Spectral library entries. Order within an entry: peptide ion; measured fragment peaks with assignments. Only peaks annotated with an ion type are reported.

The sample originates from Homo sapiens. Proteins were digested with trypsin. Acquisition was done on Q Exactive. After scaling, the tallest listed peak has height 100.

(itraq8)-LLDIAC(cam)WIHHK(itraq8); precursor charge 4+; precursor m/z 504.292
110.072 42 immonium H
133.043 10 immonium C(cam)
159.091 17 immonium W
201.124 23 int. LD-CO
229.118 21 int. LD
232.075 22 int. AC(cam)
251.150 6 int. IH
275.125 12 int. HH
294.691 18 y2 2+
305.209 23 intact tag
319.122 12 int. C(cam)W-CO
342.201 4 y5 3+
345.159 4 int. IAC(cam)
347.117 14 int. C(cam)W
363.220 25 y3 2+
390.299 12 a1
418.156 10 int. AC(cam)W
418.293 100 b1
419.760 4 y4 2+
437.228 4 int. WIH
451.315 51 y1
460.198 6 int. C(cam)WI
512.802 7 y5 2+
531.377 13 b2
570.366 4 y2-H2O
588.374 46 y2
592.818 12 y6 2+
628.336 15 y7 2+
646.404 84 b3
725.434 27 y3
742.394 4 y9 2+
759.489 6 b4
838.519 5 y4
Confidence in the match: confident

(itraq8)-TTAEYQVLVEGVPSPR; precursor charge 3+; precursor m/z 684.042
101.071 13 immonium Q
102.055 22 immonium E
136.076 100 immonium Y
157.097 14 int. GV
158.093 10 y1-NH3
167.082 10 int. PS-H2O
175.119 39 y1
185.092 9 int. PS
255.145 26 y2-NH3
272.173 9 y2
286.139 11 int. VEG
292.129 16 int. YQ
406.257 10 b1
439.229 11 y4-NH3
456.259 56 y4
468.272 17 y9-H2O 2+
507.305 11 b2
555.321 10 y5
578.342 16 b3
612.346 50 y6
707.384 70 b4
741.389 34 y7
840.458 29 y8
870.447 15 b5
953.543 18 y9
998.506 38 b6
1097.575 13 b7
Confidence in the match: confident

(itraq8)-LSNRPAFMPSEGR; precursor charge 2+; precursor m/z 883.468
112.087 12 immonium R-NH3
158.092 14 y1-NH3
175.119 56 y1
232.140 84 y2
390.298 26 a1
418.293 100 b1
505.326 8 b2
528.240 12 y5-NH3
545.268 22 y5
611.343 7 b8 2+
619.370 11 b3
758.446 12 b4-NH3
775.472 13 b4
874.461 20 precursor-H2O 2+
874.956 53 precursor-NH3 2+
991.466 50 y9
1073.600 8 b7-NH3
1221.666 12 b8
1331.619 13 y12-NH3
1506.801 10 a11
1534.792 12 b11
Confidence in the match: confident

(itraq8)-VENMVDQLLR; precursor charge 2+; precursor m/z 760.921
101.071 11 immonium Q
102.055 9 immonium E
104.053 15 immonium M
158.092 17 y1-NH3
175.119 88 y1
271.176 13 y2-NH3
376.284 26 a1
404.278 100 b1
505.329 10 a2
512.322 9 y4-NH3
529.346 68 y4
533.322 11 b2
644.372 10 y5
647.365 16 b3
778.409 12 b4
988.528 18 y8
992.500 15 b6
Confidence in the match: confident

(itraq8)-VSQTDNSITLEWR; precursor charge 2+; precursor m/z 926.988
158.092 12 y1-NH3
159.092 10 immonium W
175.119 42 y1
344.172 11 y2-NH3
361.198 48 y2
376.286 24 a1
404.278 100 b1
473.301 7 b2-H2O
490.242 5 y3
491.307 6 b2
619.367 6 b3
704.371 10 y5
835.442 9 b5
904.474 7 y7
918.482 5 precursor-NH3 2+
1018.531 28 y8
1234.608 9 y10
1362.658 5 y11
1431.710 10 y12-H2O
1449.704 26 y12
Confidence in the match: confident

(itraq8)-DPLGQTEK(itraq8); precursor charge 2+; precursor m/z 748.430
420.237 100 b1
451.315 23 y1
580.360 4 y2
602.379 3 a3
681.410 5 y3
866.490 7 y5
1076.624 17 y7
Confidence in the match: confident